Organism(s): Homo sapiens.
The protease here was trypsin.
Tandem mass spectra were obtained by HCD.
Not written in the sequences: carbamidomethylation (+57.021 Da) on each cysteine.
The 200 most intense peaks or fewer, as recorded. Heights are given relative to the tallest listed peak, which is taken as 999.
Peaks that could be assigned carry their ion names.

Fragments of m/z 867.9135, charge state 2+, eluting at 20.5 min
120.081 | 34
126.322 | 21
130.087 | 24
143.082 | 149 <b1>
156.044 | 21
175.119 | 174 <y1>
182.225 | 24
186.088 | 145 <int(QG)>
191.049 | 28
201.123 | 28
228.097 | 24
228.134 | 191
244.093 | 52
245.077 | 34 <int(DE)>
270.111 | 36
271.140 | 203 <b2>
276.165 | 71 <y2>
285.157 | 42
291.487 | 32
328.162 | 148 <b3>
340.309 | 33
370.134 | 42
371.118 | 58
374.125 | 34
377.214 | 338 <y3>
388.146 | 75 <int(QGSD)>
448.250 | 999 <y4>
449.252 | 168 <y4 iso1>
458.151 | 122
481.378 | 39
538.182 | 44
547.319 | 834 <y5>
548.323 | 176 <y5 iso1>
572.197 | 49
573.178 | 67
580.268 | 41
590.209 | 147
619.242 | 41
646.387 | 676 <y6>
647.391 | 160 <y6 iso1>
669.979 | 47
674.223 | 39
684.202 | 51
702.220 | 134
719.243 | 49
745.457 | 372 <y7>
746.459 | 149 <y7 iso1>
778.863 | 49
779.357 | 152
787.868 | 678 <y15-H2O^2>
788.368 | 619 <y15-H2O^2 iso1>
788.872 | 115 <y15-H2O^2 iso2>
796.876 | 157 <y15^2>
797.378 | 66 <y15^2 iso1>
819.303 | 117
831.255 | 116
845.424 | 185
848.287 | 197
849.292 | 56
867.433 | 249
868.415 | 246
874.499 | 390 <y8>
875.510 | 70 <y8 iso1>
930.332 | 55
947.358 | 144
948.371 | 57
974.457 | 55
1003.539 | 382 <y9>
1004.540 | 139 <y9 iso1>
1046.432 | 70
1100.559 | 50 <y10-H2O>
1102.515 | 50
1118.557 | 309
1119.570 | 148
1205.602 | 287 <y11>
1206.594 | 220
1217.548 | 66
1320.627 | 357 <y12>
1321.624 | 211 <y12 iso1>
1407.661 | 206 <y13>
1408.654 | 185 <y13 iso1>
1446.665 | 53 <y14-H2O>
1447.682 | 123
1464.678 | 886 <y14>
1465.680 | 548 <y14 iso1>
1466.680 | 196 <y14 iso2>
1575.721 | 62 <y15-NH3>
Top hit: (+43.01)-VQGSDSDEEVVVATTR 99%
PTMs: carbamylation on the N-terminus | Formula: C69H115N21O31 | Theoretical neutral mass: 1733.8068 Da | Precursor mass error: +3.3 ppm | Share of listed intensity explained: 71% | Source protein: Valine--tRNA ligase (VARS1, P26640) | Protein positions: 522-537